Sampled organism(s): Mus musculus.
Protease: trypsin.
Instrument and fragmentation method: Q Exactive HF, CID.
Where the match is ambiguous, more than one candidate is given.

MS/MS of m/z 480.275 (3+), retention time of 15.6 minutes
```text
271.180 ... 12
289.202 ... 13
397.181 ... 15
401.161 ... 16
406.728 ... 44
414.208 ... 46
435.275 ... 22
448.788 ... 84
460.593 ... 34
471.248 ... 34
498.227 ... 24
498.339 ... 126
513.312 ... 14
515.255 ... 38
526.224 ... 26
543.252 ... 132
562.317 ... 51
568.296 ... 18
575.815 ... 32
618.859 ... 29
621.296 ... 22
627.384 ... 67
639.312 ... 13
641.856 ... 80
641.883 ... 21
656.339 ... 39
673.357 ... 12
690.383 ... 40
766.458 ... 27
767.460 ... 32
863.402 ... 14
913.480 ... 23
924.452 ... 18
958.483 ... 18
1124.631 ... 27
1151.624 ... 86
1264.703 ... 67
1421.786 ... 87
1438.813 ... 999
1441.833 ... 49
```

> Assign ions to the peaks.
- p, 1438.813
- b4, 543.252
- y4, 498.339
- b9, 1151.624
- y7^2, 448.788
- y10^2, 641.856
- y5, 627.384
- b10, 1264.703
- b3, 414.208
- b6^2, 406.728
- b5, 656.339
- a4, 515.255
- b7^2, 471.248
- y6-NH3, 766.458
- b4-NH3, 526.224
- b7-NH3, 924.452
- b3-NH3, 397.181
- y8^2, 513.312
- b5-NH3, 639.312
- y2-NH3, 271.180

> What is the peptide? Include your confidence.
RQEELREPLLR 99%